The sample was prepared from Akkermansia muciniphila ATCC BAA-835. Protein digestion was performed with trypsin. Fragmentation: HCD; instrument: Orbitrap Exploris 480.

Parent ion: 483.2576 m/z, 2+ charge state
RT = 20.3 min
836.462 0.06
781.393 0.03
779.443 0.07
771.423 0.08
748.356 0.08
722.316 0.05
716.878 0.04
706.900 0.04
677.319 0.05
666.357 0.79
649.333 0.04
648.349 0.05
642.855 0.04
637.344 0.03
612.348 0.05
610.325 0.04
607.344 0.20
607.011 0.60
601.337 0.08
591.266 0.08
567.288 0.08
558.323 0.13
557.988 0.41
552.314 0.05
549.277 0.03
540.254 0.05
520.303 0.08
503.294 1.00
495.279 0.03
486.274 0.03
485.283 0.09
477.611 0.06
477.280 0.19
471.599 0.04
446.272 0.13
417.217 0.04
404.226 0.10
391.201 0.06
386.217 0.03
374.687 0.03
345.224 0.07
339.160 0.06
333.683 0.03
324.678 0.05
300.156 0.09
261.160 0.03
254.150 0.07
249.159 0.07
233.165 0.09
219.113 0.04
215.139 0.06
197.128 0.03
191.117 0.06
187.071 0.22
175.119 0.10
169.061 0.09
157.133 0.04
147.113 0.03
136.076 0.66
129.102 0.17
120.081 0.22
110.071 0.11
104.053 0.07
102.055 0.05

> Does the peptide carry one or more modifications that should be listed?
None to report.

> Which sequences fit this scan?
EGLYGTARV
Confidence: firm, 99%

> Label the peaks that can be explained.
[(102.055, "a1"), (136.076, "immonium Y"), (169.061, "b2-18"), (187.071, "b2"), (300.156, "b3"), (324.678, "y6-18^2"), (333.683, "y6^2"), (345.224, "y3"), (386.217, "GTAR internal"), (391.201, "GLYG internal"), (446.272, "y4"), (485.283, "y5-18"), (503.294, "y5"), (648.349, "y6-18"), (649.333, "y6-17"), (666.357, "y6"), (779.443, "y7"), (836.462, "y8")]

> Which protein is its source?
Probable nicotinate-nucleotide adenylyltransferase (nadD, B2UNB7), residues 185 to 193.

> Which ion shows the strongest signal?
That's y5 at m/z 503.294, in other words the last 5 residues (GTARV), charge 1+.

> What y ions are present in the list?
y3, y4, y5, y6, y7 and y8.